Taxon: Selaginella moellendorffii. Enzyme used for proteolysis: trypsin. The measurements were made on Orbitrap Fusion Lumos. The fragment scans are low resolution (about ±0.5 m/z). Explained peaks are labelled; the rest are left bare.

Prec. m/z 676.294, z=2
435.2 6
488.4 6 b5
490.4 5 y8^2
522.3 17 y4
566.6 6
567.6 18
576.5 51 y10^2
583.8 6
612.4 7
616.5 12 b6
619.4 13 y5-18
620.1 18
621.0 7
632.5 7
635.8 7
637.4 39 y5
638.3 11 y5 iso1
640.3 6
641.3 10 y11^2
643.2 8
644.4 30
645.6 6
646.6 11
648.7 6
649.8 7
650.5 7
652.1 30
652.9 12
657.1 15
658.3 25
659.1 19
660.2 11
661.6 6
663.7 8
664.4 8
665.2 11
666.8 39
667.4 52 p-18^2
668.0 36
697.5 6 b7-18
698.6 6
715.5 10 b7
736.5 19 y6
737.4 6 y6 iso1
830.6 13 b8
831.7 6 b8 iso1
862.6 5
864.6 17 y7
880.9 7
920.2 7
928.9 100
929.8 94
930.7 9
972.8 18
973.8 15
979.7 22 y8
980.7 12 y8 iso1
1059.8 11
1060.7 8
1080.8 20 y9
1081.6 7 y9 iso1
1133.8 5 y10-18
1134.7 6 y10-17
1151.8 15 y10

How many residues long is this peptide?
Residues: 12.

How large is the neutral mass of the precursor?
From (m/z − 1.00728) × 2 we get 1350.573 Da.

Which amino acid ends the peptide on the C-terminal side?
It is arginine (R).

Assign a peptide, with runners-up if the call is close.
AEATDQVDSEMR (prob. 99%)

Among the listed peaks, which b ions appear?
b5, b6, b7 and b8.

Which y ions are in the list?
y4, y5, y6, y7, y8, y9, y10 and y11.

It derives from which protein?
Uncharacterized protein (SELMODRAFT_161001, D8T4R5), residues 23 to 34 (shared; other genes: 1).

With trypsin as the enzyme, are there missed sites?
No.